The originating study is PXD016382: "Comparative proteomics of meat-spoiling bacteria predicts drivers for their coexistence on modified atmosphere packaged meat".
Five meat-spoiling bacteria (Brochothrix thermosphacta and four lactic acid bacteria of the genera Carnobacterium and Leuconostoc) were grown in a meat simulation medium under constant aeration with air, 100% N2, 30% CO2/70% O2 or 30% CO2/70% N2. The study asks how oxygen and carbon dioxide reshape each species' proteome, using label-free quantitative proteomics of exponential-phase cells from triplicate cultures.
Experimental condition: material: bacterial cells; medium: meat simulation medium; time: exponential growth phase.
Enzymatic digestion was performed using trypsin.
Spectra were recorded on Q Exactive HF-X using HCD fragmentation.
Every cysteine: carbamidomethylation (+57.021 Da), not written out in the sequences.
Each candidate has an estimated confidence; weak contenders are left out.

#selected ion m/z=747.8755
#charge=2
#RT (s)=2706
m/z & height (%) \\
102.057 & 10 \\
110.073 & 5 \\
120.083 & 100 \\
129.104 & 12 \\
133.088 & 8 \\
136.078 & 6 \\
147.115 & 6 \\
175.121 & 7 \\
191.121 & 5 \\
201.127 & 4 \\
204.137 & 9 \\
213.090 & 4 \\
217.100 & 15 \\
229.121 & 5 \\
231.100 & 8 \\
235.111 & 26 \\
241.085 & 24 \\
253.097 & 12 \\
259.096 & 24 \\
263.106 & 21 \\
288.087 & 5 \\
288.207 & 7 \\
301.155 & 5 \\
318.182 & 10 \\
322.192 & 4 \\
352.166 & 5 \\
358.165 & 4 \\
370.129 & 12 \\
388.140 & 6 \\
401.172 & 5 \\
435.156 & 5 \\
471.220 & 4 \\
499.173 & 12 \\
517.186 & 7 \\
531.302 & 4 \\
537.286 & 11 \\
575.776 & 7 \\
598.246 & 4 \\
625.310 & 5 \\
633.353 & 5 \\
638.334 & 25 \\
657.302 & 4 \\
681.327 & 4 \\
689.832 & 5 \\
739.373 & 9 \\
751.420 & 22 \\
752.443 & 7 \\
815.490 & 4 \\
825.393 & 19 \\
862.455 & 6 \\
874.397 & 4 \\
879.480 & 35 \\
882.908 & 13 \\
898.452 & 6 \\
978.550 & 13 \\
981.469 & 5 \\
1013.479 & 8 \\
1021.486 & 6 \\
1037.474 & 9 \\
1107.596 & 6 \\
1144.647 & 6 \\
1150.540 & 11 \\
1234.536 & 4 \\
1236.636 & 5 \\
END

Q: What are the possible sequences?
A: EEEEVQLTTNFR - strong

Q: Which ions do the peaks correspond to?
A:
102.057	a1
120.083	immonium F
175.121	y1
201.127	internal EV-CO
229.121	internal EV
231.100	a2
241.085	b2-H2O
259.096	b2
322.192	y2
358.165	internal EEV
370.129	b3-H2O
388.140	b3
499.173	b4-H2O
517.186	b4
537.286	y4
598.246	b5-H2O
638.334	y5
751.420	y6
862.455	y7-NH3
879.480	y7
978.550	y8
1107.596	y9
1236.636	y10

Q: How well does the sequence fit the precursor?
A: The computed m/z is 747.8572; the error is therefore +24.5 ppm.

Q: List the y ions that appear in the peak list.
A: y1, y2, y4, y5, y6, y7, y8, y9 and y10.